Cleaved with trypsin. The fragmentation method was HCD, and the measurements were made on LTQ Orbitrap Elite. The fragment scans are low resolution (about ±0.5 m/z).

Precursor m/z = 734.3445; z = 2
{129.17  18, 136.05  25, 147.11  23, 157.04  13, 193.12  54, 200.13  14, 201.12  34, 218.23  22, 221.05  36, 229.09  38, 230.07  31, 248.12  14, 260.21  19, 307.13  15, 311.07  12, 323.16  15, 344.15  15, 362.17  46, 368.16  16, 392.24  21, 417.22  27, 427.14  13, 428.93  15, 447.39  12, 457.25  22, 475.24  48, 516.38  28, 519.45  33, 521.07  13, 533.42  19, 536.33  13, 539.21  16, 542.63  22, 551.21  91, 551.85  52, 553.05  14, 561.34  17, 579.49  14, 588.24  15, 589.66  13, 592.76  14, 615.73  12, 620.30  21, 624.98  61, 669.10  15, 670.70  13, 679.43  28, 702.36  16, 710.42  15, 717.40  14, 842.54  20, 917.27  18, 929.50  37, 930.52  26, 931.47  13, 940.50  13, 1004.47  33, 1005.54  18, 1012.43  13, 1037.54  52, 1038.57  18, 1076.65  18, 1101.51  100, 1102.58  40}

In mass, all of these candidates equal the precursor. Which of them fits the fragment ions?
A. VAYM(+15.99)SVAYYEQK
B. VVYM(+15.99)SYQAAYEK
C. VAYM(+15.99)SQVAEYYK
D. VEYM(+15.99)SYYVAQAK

D, VEYM(+15.99)SYYVAQAK. The number of matched b and y ions is 1 for A, 2 for B, 1 for C and 12 for D.

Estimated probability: 99%
Peak labels: y_1-H2O at 129.17, immonium Y at 136.05, y_1 at 147.11, y_2-H2O at 200.13, a_2 at 201.12, y_2 at 218.23, b_2 at 229.09, b_3 at 392.24, y_4 at 417.22, y_5 at 516.38, b_4 at 539.21, y_10++ at 620.30, y_6 at 679.43, y_7 at 842.54, y_8 at 929.50, y_8 M+1 at 930.52, y_9 at 1076.65